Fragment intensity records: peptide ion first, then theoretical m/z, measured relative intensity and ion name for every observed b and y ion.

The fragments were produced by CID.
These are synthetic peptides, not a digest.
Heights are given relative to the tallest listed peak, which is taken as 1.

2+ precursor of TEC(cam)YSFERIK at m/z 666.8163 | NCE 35
231.098[0.080] [b(2)] / 260.197[0.040] [y(2)] / 390.224[0.030] [y(6) 2+] / 391.128[0.100] [b(3)] / 416.298[0.210] [y(3)]
471.756[0.030] [y(7) 2+] / 537.221[0.070] [b(8) 2+] / 545.341[0.140] [y(4)] / 551.771[1.000] [y(8) 2+] / 554.192[0.030] [b(4)]
616.292[0.100] [y(9) 2+] / 641.224[0.020] [b(5)] / 692.409[0.200] [y(5)] / 779.441[0.560] [y(6)] / 917.335[0.030] [b(7)]
942.504[0.370] [y(7)] / 1073.436[0.120] [b(8)] / 1102.535[0.260] [y(8)] / 1186.520[0.160] [b(9)]

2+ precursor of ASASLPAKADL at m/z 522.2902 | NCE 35
247.129[0.020] [y(2)] / 317.146[0.030] [b(4)] / 318.166[0.010] [y(3)] / 430.230[0.300] [b(5)] / 443.256[0.050] [y(9) 2+]
446.261[0.020] [y(4)] / 456.743[0.200] [b(10) 2+] / 486.772[0.010] [y(10) 2+] / 598.320[0.010] [b(7)] / 614.351[1.000] [y(6)]
726.414[0.020] [b(8)] / 727.435[0.080] [y(7)] / 797.452[0.060] [b(9)] / 814.467[0.070] [y(8)] / 885.504[0.040] [y(9)]
912.479[0.080] [b(10)]

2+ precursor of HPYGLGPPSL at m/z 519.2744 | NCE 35
219.134[0.020] [y(2)] / 235.119[0.150] [b(2)] / 316.187[0.180] [y(3)] / 361.685[0.200] [b(7) 2+] / 398.182[0.050] [b(3)]
410.211[0.340] [b(8) 2+] / 413.239[0.520] [y(4)] / 453.727[1.000] [b(9) 2+] / 455.204[0.070] [b(4)] / 470.261[0.630] [y(5)]
568.288[0.580] [b(5)] / 583.345[0.060] [y(6)] / 625.309[0.450] [b(6)] / 640.366[0.040] [y(7)] / 722.362[0.210] [b(7)]
803.430[0.090] [y(8)] / 906.447[0.340] [b(9)]

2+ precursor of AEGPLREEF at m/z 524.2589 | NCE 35
166.086[0.120] [y(1)] / 201.087[0.200] [b(2)] / 258.108[0.050] [b(3)] / 295.129[0.020] [y(2)] / 312.677[0.010] [b(6) 2+]
377.198[0.010] [b(7) 2+] / 395.708[0.100] [y(6) 2+] / 424.171[1.000] [y(3)] / 441.719[0.410] [b(8) 2+] / 468.245[0.060] [b(5)]
488.740[0.080] [y(8) 2+] / 580.273[0.120] [y(4)] / 624.346[0.100] [b(6)] / 693.357[0.020] [y(5)] / 753.389[0.100] [b(7)]
790.409[0.130] [y(6)] / 847.431[0.690] [y(7)] / 882.432[0.360] [b(8)]

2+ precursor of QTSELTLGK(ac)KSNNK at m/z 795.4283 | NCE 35
230.114[0.040] [b(2)] / 261.156[0.050] [y(2)] / 317.146[0.140] [b(3)] / 375.199[0.120] [y(3)] / 409.230[0.010] [y(7) 2+]
446.188[0.080] [b(4)] / 462.231[0.600] [y(4)] / 465.772[0.020] [y(8) 2+] / 516.296[0.110] [y(9) 2+] / 559.272[0.150] [b(5)]
564.817[0.070] [b(10) 2+] / 572.838[0.440] [y(10) 2+] / 590.326[0.530] [y(5)] / 608.333[0.060] [b(11) 2+] / 660.320[0.040] [b(6)]
665.354[0.030] [b(12) 2+] / 680.875[0.620] [y(12) 2+] / 722.376[0.260] [b(13) 2+] / 731.399[0.480] [y(13) 2+] / 760.431[0.320] [y(6)]
773.404[0.900] [b(7)] / 817.453[1.000] [y(7)] / 830.425[0.060] [b(8)] / 930.537[0.460] [y(8)] / 1000.531[0.120] [b(9)]
1031.584[0.780] [y(9)] / 1128.626[0.160] [b(10)] / 1144.668[0.270] [y(10)] / 1215.658[0.040] [b(11)] / 1273.711[0.100] [y(11)]
1329.701[0.100] [b(12)] / 1360.743[0.160] [y(12)] / 1443.744[0.090] [b(13)] / 1461.791[0.080] [y(13)]

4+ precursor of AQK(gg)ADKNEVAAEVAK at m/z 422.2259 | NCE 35
147.113[0.010] [y(1)] / 200.103[0.030] [b(2)] / 218.150[0.020] [y(2)] / 221.624[0.020] [b(3) 2+] / 257.143[0.020] [b(4) 2+]
259.153[0.100] [y(5) 2+] / 294.671[0.200] [y(6) 2+] / 314.656[0.030] [b(5) 2+] / 317.218[0.080] [y(3)] / 333.833[0.100] [b(8) 3+]
344.205[0.020] [y(7) 2+] / 366.856[0.420] [b(9) 3+] / 378.704[0.020] [b(6) 2+] / 390.535[0.340] [b(10) 3+] / 408.727[0.070] [y(8) 2+]
414.214[0.040] [b(11) 3+] / 435.725[0.010] [b(7) 2+] / 442.241[0.020] [b(3)] / 446.261[0.190] [y(4)] / 457.228[0.050] [b(12) 3+]
490.251[0.030] [b(13) 3+] / 496.267[0.130] [y(13) 3+] / 500.246[0.990] [b(8) 2+] / 513.278[0.020] [b(4)] / 513.930[0.020] [b(14) 3+]
517.298[0.410] [y(5)] / 549.781[0.680] [b(9) 2+] / 585.299[0.320] [b(10) 2+] / 587.309[0.020] [y(11) 2+] / 588.335[1.000] [y(6)]
620.818[0.040] [b(11) 2+] / 622.828[0.040] [y(12) 2+] / 628.305[0.010] [b(5)] / 685.339[0.030] [b(12) 2+] / 687.404[0.010] [y(7)]

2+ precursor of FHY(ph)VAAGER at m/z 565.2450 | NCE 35
175.119[0.030] [y(1)] / 285.135[0.460] [b(2)] / 304.162[0.010] [y(2)] / 361.183[0.110] [y(3)] / 432.220[0.130] [y(4)]
491.711[0.640] [y(8) 2+] / 503.257[0.160] [y(5)] / 528.164[0.260] [b(3)] / 602.326[0.290] [y(6)] / 627.233[0.090] [b(4)]
698.270[0.100] [b(5)] / 769.307[0.090] [b(6)] / 826.328[0.020] [b(7)] / 845.355[1.000] [y(7)] / 955.371[0.060] [b(8)]
982.414[0.020] [y(8)]

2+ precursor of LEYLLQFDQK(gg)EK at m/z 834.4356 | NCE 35
243.134[0.050] [b(2)] / 276.155[0.030] [y(2)] / 406.197[0.380] [b(3)] / 518.293[0.220] [y(3)] / 519.281[0.340] [b(4)]
575.299[0.060] [y(8) 2+] / 631.841[0.070] [y(9) 2+] / 632.365[0.280] [b(5)] / 646.352[0.290] [y(4)] / 713.372[0.670] [y(10) 2+]
760.424[0.230] [b(6)] / 761.379[0.610] [y(5)] / 777.894[0.570] [y(11) 2+] / 907.492[0.120] [b(7)] / 908.447[1.000] [y(6)]
1022.519[0.170] [b(8)] / 1036.506[0.970] [y(7)] / 1149.590[0.620] [y(8)] / 1150.578[0.250] [b(9)] / 1262.674[0.160] [y(9)]
1392.716[0.090] [b(10)] / 1425.737[0.060] [y(10)] / 1521.758[0.140] [b(11)]